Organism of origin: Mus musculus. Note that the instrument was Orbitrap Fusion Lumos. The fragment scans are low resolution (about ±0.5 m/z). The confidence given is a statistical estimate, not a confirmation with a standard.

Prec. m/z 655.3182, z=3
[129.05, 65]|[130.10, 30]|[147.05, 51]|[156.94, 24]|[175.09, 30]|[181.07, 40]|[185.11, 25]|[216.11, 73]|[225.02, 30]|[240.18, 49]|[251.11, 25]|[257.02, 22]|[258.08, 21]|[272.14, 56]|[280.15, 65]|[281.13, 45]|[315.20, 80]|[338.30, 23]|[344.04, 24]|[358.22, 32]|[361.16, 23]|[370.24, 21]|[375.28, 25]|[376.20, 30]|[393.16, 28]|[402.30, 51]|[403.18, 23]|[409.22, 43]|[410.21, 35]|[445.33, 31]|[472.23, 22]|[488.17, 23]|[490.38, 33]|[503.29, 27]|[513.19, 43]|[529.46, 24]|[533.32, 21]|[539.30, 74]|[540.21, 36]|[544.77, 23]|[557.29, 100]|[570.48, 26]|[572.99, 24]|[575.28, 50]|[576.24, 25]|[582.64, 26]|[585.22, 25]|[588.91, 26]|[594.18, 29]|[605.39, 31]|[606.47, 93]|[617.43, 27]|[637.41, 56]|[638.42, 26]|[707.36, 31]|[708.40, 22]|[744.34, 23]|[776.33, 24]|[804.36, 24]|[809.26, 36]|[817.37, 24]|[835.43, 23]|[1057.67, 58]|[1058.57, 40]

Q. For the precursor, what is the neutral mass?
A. A neutral mass of 1962.933 Da follows from (m/z − 1.00728) × 3.

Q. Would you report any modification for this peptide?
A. Yes. Present: phosphorylation on S11.

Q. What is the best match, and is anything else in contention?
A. SQQQLHSPALS[Phospho]PAHSPAK (confidence 99%)

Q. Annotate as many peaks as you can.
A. y(1)+ (147.05); b(2)+ (216.11); y(3)+ (315.20); b(3)+ (344.04); y(4)+ (402.30); b(4)+ (472.23); y(5)+ (539.30); y(12)-H3PO4++ (572.99); b(5)+ (585.22); y(7)+ (707.36); y(8)-H3PO4+ or b(15)-H3PO4++ (776.33); b(7)+ (809.26)

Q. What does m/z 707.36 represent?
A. Peak m/z 707.36 -> y(7)+: the last 7 residues (PAHSPAK), charge 1+.